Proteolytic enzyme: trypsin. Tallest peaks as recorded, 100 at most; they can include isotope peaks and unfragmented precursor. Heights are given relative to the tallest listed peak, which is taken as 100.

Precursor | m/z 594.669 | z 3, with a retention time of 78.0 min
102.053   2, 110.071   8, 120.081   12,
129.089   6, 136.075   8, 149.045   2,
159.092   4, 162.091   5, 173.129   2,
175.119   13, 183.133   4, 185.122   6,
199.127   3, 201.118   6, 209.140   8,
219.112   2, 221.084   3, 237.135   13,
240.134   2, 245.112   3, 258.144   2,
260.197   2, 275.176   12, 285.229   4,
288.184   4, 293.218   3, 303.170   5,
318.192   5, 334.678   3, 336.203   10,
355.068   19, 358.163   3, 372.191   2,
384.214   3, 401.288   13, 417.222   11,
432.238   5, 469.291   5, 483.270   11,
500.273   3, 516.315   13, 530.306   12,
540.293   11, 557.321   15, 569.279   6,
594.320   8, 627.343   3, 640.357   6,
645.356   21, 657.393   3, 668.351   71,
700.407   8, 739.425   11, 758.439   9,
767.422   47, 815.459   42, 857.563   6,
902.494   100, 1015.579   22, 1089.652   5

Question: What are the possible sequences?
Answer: HVVFGQVISGLEDLIR
Chance of being right: 0.99

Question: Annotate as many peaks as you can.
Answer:
175.119	y1
401.288	y3
516.315	y4
645.356	y5
758.439	y6
815.459	y7
902.494	y8
1015.579	y9
237.135	b2
336.203	b3
483.270	b4
540.293	b5
668.351	b6
334.678	b6^2
767.422	b7
384.214	b7^2
627.343	y5-H2O
318.192	b3-H2O
432.238	b8-NH3^2
209.140	a2
640.357	a6
739.425	a7
240.134	internal ISG-H2O
258.144	internal ISG
358.163	internal LED
110.071	imm H
120.081	imm F

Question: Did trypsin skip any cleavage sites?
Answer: None were missed.

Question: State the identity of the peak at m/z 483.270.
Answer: The peak at m/z 483.270 is assigned to b4, which represents the first 4 residues (HVVF), charge 1+.